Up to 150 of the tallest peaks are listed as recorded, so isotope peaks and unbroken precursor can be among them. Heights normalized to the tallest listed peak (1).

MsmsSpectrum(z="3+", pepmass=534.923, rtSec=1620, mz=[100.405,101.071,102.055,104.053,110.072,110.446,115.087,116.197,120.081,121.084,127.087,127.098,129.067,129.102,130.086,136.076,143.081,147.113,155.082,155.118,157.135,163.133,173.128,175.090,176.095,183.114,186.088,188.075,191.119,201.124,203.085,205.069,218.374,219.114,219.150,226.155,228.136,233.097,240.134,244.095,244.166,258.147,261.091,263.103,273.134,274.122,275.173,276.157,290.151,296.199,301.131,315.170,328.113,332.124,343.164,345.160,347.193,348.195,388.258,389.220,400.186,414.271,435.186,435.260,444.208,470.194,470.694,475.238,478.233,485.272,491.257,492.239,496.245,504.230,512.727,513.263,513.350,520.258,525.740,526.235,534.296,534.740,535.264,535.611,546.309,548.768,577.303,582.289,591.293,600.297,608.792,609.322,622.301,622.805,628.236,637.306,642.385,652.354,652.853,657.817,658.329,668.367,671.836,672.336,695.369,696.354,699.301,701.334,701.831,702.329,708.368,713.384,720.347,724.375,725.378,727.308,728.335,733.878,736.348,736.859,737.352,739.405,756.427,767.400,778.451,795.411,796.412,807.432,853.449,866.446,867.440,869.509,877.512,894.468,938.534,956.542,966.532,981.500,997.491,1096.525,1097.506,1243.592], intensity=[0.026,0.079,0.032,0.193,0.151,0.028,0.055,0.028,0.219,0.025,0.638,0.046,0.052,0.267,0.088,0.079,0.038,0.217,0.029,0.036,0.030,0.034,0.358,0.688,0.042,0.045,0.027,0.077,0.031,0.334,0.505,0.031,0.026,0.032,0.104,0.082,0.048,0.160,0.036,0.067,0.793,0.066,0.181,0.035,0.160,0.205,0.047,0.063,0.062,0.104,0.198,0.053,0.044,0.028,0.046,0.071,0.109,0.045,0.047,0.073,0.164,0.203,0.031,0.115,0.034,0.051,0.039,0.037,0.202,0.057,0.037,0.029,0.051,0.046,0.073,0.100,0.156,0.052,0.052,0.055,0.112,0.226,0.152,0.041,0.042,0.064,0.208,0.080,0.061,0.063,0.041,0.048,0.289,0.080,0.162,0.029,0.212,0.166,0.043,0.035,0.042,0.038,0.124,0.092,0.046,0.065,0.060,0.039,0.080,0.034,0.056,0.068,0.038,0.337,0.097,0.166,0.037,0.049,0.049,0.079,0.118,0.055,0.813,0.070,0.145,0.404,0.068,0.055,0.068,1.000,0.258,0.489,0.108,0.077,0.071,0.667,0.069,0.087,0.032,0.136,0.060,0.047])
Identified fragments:
- 147.113: y1 +K
- 276.157: y2 +E
- 708.368: y5 +ERF
- 807.432: y6 +V
- 894.468: y7 +S
- 981.500: y8 +S
- 491.257: y8 2+
- 1096.525: y9 +D
- 548.768: y9 2+
- 1243.592: y10 +F
- 622.301: y10 2+
- 671.836: y11 2+ +V
- 736.348: y12 2+ +E
- 261.091: b2 +ME
- 129.102: y1-H2O
- 130.086: y1-NH3
- 258.147: y2-H2O
- 233.097: a2
- 102.055: imm E
- 104.053: imm M
- 120.081: imm F
- 121.084: imm F isotope
- 622.805: y10 2+ isotope
- 672.336: y11 2+ isotope
Candidate: MEVFDSSVERFEK, probability 90%
Calculated mass: 1601.7396 Da
Explained intensity: 15%
Backbone bonds with an ion: 10 of 12
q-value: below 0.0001
Taxon: Methanococcus maripaludis
Residues the ladder does not order: E9-F11
Likely interfering peptide: AMAAFVMAEK (2+, m/z 534.77): b2 203.085, b3 274.122, b4 345.160, y3 347.193, y4 478.233, y5 577.303, b6 591.293, y6 724.375, y7 795.411, y8 866.446, y9 997.491

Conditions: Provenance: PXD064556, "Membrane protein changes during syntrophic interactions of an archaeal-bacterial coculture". Species listed for the study: Nitratidesulfovibrio vulgaris str. Hildenborough and Methanococcus maripaludis S2. Sample conditions: treatment: monoculture; material: whole cells; medium: CCMA medium, anaerobic, 37 °C; time: stationary phase. Proteins were digested with trypsin. Spectra were acquired by HCD fragmentation; the instrument was Orbitrap Exploris 480.